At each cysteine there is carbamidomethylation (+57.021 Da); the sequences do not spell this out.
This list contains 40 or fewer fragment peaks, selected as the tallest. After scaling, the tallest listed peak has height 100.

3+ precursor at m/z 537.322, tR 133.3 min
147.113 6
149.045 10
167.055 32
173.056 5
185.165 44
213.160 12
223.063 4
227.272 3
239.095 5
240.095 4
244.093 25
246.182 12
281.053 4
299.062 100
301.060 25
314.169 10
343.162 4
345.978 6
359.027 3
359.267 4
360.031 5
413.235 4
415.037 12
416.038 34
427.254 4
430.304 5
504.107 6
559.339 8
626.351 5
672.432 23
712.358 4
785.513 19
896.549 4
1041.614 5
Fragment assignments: y1 (147.113), y2 (246.182), y3 (359.267), y4 (430.304), y5 (559.339), y6 (672.432), y7 (785.513), b2 (213.160), b7 (626.351), y8-17 (896.549), a2 (185.165), internal DGA (244.093), internal LEA (314.169), internal LLEA (427.254)
ID: VIDGALGAQLLEAIVK
P(correct): 99%
Also possible: none in contention
Modified residues: none | Theoretical neutral mass: 1608.9451 Da | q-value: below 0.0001 | Order not fixed by the main ion series: V1-I2, D3-G7, A8-Q9

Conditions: This one is from Paracoccus denitrificans PD1222. The protein sample was treated with trypsin for digestion. Mass spectrometer: Q Exactive.